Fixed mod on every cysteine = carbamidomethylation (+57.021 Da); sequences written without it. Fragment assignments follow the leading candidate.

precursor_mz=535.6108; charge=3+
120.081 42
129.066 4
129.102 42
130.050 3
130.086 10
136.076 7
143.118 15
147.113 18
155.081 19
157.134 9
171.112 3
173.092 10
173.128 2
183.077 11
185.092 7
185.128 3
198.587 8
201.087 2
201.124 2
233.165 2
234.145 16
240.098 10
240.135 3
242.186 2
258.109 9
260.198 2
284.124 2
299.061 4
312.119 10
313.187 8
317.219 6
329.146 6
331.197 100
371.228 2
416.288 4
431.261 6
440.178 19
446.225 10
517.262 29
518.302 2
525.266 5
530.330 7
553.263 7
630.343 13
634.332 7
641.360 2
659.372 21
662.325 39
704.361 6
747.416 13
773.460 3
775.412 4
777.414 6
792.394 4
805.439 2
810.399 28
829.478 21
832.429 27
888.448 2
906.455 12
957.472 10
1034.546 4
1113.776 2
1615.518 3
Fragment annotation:
331.197	y(3)
129.102	y(1)-H2O
120.081	F immonium
517.262	y(5)
810.399	b(7)-H2O
440.178	b(4)-H2O
147.113	y(1)
234.145	y(2)
630.343	y(6)
906.455	y(8)
183.077	b(2)-H2O
957.472	b(8)-H2O
312.119	b(3)-H2O
130.086	y(1)-NH3
173.092	a(2)
240.098	internal EQ-H2O
446.225	y(4)
258.109	internal EQ
157.134	internal LA-CO
313.187	y(3)-H2O
553.263	b(5)-H2O
185.092	internal PS
329.146	internal AEQ
777.414	y(7)
1034.546	y(9)
185.128	internal LA
284.124	internal ADP
371.228	internal IKE
888.448	y(8)-H2O
201.087	b(2)
242.186	internal IK
ID: EAEQIKEFLADPSK
Conf.: very strong, 99%
Modified residues: none; Molecular formula: C71H113N17O25; Precursor mass error: +0.8 ppm; Matched intensity: 64%; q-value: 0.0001; Source protein: 60S acidic ribosomal protein P0 (C4PZS5); Protein's organism: Schistosoma mansoni
Another precursor seems to contribute: RPYTSGLGLENVGIK/3 at m/z 535.30, with y(2) 260.198, y(3) 317.219, y(4) 416.288, y(5) 530.330, y(6) 659.372, b(6) 662.325, b(7) 775.412, y(8) 829.478, b(8) 832.429

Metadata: The sample originates from Schistosoma mansoni. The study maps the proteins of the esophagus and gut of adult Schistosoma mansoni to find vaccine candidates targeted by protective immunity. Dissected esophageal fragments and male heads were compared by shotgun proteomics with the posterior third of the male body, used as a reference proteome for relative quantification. Recorded for this sample: material: esophageal fragment; time: adult, 45 days after mouse infection. Proteins were proteolysed with trypsin.